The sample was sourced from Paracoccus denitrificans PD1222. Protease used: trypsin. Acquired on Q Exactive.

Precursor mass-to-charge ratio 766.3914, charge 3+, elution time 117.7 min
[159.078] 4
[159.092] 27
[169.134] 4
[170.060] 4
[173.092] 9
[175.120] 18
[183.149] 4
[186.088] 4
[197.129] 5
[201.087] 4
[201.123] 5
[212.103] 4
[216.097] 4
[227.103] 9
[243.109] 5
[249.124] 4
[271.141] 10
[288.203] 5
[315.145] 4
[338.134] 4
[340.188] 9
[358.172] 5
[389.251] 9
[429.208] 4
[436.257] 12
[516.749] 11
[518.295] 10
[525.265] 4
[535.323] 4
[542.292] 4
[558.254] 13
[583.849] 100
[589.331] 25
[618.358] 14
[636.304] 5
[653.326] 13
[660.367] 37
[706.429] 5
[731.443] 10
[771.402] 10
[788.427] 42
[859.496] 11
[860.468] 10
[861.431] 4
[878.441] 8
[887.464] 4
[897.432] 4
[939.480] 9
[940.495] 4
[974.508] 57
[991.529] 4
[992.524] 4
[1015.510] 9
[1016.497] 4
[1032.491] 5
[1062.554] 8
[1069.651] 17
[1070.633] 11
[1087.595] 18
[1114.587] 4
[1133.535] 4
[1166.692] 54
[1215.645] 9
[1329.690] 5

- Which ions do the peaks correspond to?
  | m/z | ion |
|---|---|
| 159.078 | int SA |
| 159.092 | W immonium |
| 175.120 | y1 |
| 186.088 | int AN |
| 201.087 | int AE |
| 216.097 | int QS |
| 227.103 | int EP |
| 243.109 | int NQ |
| 271.141 | b3 |
| 288.203 | y2 |
| 315.145 | int WQ |
| 340.188 | int PEL |
| 358.172 | b4 |
| 389.251 | y3 |
| 429.208 | b5 |
| 518.295 | y4 |
| 525.265 | int PELAN |
| 558.254 | b6 |
| 589.331 | y5 |
| 653.326 | int PELANQ |
| 660.367 | y6 |
| 771.402 | y7-NH3 |
| 788.427 | y7 |
| 897.432 | b9 |
| 974.508 | y8 |
| 1087.595 | y9 |
| 1215.645 | y10 |
| 1329.690 | y11 |

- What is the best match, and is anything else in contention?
  AAQSAEPELANQLWQAAETLR
ID confidence: 0.99
Probable second peptide in the scan: TAIGTFGGSLAGVPPIQLAATVTR (3+, m/z 766.76): b2 173.092, y6 618.358, y7 731.443, y8 859.496, y11 1166.692